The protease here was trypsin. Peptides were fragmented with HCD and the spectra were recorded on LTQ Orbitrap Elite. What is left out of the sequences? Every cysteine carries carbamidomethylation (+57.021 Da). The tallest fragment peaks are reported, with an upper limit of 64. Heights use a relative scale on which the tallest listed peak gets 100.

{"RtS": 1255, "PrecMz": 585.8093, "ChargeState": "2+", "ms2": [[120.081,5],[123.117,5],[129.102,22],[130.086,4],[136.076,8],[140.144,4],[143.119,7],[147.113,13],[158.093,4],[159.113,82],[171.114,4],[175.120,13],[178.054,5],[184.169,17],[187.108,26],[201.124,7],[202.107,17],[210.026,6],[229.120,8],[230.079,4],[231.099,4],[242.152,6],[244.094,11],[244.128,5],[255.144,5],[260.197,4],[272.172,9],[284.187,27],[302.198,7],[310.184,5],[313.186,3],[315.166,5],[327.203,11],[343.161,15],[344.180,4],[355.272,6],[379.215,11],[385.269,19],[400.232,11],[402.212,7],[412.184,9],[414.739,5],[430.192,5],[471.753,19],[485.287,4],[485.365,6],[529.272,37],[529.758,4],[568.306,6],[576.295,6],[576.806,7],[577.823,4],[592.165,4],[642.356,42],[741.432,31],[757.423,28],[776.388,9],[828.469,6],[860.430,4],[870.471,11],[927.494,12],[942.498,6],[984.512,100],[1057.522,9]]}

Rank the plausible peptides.
SVGGEVIEQPR [0.99]

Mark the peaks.
158.09 y1-NH3
159.11 a2
175.12 y1
187.11 b2
201.12 int EV-CO
229.12 int EV
244.09 int GGE
244.13 b3
255.14 y2-NH3
272.17 y2
343.16 int VGGE
400.23 y3
412.18 b5-H2O
430.19 b5
529.27 y4
576.81 prec-H2O 2+
642.36 b7
741.43 y6
870.47 y7
927.49 y8
984.51 y9

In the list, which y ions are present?
y1, y2, y3, y4, y6, y7, y8 and y9.

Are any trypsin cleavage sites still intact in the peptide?
The peptide contains none.

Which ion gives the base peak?
Peak at m/z 984.512, assigned y9: the last 9 residues (GGEVIEQPR), charge 1+.

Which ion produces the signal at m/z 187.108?
The annotation at m/z 187.108 is b2, which stands for the first 2 residues (SV), charge 1+.